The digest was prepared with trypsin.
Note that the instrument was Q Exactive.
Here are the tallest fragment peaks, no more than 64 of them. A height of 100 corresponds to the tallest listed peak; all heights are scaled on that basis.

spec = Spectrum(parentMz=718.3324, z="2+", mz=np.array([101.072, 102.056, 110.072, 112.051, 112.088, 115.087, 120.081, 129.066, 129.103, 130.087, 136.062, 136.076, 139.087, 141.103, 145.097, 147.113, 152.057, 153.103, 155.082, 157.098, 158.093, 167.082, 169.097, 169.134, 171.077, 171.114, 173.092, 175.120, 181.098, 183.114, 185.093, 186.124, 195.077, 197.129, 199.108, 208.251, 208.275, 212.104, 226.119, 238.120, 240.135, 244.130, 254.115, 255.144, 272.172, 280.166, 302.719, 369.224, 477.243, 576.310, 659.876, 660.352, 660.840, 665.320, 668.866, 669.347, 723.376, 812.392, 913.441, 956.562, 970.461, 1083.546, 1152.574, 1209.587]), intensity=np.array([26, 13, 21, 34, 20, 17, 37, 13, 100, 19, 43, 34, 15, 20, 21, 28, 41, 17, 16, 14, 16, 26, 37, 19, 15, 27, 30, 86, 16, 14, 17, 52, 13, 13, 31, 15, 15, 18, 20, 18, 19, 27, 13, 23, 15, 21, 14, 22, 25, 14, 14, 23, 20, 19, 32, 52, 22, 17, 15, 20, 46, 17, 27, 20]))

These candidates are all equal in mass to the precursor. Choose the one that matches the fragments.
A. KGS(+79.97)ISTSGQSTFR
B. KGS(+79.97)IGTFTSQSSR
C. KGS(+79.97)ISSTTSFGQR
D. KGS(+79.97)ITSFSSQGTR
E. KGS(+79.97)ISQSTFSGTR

It is B, KGS(+79.97)IGTFTSQSSR.

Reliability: very strong
Interpreted peaks:
imm Q: 101.07
imm R-17: 112.09
imm F: 120.08
y1-17: 158.09
b2-17: 169.10
y1: 175.12
b2: 186.12
b3-98: 255.14
y4: 477.24
y6: 665.32
precursor-98(2+): 669.35
y7: 812.39
y8: 913.44
y9: 970.46
y10: 1083.55
y11-98: 1152.57
y12-98: 1209.59